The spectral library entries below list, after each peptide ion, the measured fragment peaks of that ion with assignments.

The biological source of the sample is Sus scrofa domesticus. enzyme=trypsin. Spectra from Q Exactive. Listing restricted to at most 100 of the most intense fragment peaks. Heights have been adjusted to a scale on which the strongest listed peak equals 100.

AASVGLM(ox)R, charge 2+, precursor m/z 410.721
<peaks>
101.071 [5]
102.055 [19]
110.071 [39]
112.087 [9] [R-NH3 immonium]
115.087 [72] [a2]
116.071 [6]
120.081 [52]
126.067 [4]
127.086 [4]
129.066 [5]
129.102 [87]
130.086 [27]
136.076 [41]
139.086 [5]
141.102 [24]
143.081 [59] [b2]
143.118 [44]
147.078 [5]
147.113 [21]
154.159 [4]
155.082 [4]
157.134 [25]
159.113 [67]
163.465 [6]
169.097 [5]
171.112 [27]
173.091 [8]
173.128 [42]
175.118 [51] [y1]
181.061 [6]
183.076 [4]
183.113 [7]
185.091 [7]
185.128 [6]
186.123 [5]
187.107 [17]
187.144 [5]
196.195 [5]
201.087 [8]
201.123 [9]
203.151 [6]
212.103 [23] [b3-H2O]
214.129 [5]
216.096 [6]
223.334 [4]
226.119 [9]
226.156 [5]
230.114 [8] [b3]
231.157 [7]
240.133 [4]
246.640 [7]
266.149 [4]
272.125 [5]
274.187 [10]
283.176 [6]
302.193 [10]
304.163 [4]
356.607 [4]
371.238 [5] [y3-CH4SO]
372.199 [8]
387.270 [26]
389.228 [5]
428.262 [100] [y4-CH4SO]
435.235 [5] [y3]
435.686 [4]
449.261 [9]
490.262 [6]
492.260 [72] [y4]
520.299 [30]
527.327 [27] [y5-CH4SO]
528.321 [5]
530.325 [5]
548.283 [7]
558.204 [5]
591.326 [7] [y5]
614.361 [74] [y6-CH4SO]
619.305 [7]
631.336 [6]
634.348 [5]
649.340 [41]
653.874 [7]
678.356 [25] [y6]
685.396 [7] [y7-CH4SO]
720.382 [28]
721.373 [8]
836.312 [5]
</peaks>
Certainty: 99%